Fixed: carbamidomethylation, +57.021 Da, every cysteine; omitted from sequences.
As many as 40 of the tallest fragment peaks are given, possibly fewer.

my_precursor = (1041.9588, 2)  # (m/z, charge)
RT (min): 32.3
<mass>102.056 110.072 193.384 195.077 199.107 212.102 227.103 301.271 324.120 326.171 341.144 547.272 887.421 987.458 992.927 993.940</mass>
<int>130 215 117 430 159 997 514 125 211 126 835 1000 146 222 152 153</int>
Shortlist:
1) NPEVEFCGYTTTHPSESK (prob. 60%)
Measured neutral mass: 2081.903 Da
Fragment matches: 102.056: immonium E; 110.072: immonium H; 195.077: b2-NH3; 199.107: internal PE-CO; 212.102: b2; 227.103: internal PE; 324.120: b3-NH3; 326.171: internal PEV; 341.144: b3; 547.272: y5; 987.458: y9

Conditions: Sample organism: Homo sapiens. Recorded for this sample: strain: HEK293T; material: nuclear extract pull-down; extract: mononucleosome pull-down, in-gel digest; bait: H2AK119ub1 mononucleosome and unmodified H2A mononucleosome mixed. Digestion of the proteins employed trypsin. The instrument was Q Exactive, and the fragmentation method was HCD.